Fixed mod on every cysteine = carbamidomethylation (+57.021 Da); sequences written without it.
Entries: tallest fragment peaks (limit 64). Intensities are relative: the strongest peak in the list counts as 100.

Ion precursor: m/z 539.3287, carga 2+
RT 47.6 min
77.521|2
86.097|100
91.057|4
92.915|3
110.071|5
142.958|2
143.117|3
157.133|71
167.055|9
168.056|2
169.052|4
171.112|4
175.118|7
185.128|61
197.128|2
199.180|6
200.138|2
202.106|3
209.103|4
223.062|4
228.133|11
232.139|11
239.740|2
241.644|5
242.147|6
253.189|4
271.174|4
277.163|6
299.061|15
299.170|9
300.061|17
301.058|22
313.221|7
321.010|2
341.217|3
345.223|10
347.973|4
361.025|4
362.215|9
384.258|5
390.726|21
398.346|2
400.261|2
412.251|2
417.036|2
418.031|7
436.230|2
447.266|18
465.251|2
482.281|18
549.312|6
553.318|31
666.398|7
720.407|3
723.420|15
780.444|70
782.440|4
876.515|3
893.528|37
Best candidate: ALLGGIAHLGR
Certainty: confident
Theoretical neutral mass: 1076.6455 Da | Precursor error: -2.4 ppm | Share of listed intensity explained: 77% | Cleavages seen: 9 of 10
Peak assignments: 86.097: imm(L/I), 157.133: a2, 780.444: y8, 185.128: b2, 893.528: y9, 553.318: y5, 390.726: y8 2+, 447.266: y9 2+, 482.281: y4, 723.420: y7, 228.133: int LGG, 232.139: y2, 345.223: y3, 362.215: y7 2+, 299.170: int GGIA, 175.118: y1, 666.398: y6, 277.163: y5 2+, 242.147: int GIA, 110.071: imm(H), 384.258: a5, 209.103: int AH, 171.112: int LG, 143.117: int LG-CO, 341.217: int LLGG, 465.251: y4-NH3, 412.251: b5

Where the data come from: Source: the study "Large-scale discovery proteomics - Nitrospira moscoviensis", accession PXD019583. Species: Nitrospira moscoviensis. Proteins were subjected to digestion with trypsin. MS instrument: Q Exactive.